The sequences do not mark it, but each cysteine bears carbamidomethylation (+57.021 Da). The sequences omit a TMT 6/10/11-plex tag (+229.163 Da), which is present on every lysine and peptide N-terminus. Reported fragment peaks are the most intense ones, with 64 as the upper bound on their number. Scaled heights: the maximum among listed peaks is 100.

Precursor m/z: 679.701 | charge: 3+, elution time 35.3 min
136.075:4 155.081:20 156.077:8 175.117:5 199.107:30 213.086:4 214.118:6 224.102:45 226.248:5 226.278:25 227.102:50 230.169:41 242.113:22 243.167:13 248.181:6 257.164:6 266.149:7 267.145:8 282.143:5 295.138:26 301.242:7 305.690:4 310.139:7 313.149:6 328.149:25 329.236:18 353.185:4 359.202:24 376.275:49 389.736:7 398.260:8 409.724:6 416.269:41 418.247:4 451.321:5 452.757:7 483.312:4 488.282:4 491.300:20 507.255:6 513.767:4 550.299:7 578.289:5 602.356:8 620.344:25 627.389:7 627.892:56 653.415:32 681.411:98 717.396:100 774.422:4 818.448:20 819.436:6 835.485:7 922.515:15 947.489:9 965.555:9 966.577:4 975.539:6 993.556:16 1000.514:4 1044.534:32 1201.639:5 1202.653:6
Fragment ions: 155.08 (int. PG) | 199.11 (int. TP) | 224.10 (int. PGS-H2O) | 227.10 (int. PE) | 230.17 (cleaved tag) | 242.11 (int. PGS) | 266.15 (int. PPA) | 282.14 (int. SPP) | 301.24 (a1) | 310.14 (int. PET-H2O) | 313.15 (int. APGS) | 328.15 (int. PET) | 329.24 (b1) | 359.20 (y4²⁺) | 376.28 (y1) | 398.26 (b2-H2O) | 409.72 (y5²⁺) | 416.27 (b2) | 491.30 (y2) | 507.26 (int. PPAPGS) | 513.77 (y7-H2O²⁺) | 620.34 (y3) | 653.42 (a5) | 681.41 (b5) | 717.40 (y4) | 818.45 (y5) | 835.49 (b7) | 922.52 (b8) | 947.49 (y6) | 965.56 (a9) | 975.54 (b9-H2O) | 993.56 (b9) | 1044.53 (y7) | 1201.64 (b11-H2O)
Peptide matches:
1) VSPPAPGSAPETPEDK, near certain, 99%
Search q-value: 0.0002
From protein: Unconventional myosin-IXb (MYO9B, Q13459)
Location: 1260-1275
Taxon: Homo sapiens
Stretches of unproven order: P3-A5, P6-G7

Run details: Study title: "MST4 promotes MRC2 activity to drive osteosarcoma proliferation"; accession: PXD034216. This sample is of Homo sapiens origin. Conditions of this sample: strain: SaOS-2; material: osteosarcoma cells; tmt mix: MST4 overexpression and empty vector control, three replicates each. The proteins were cleaved with trypsin. Measured on Orbitrap Fusion (HCD).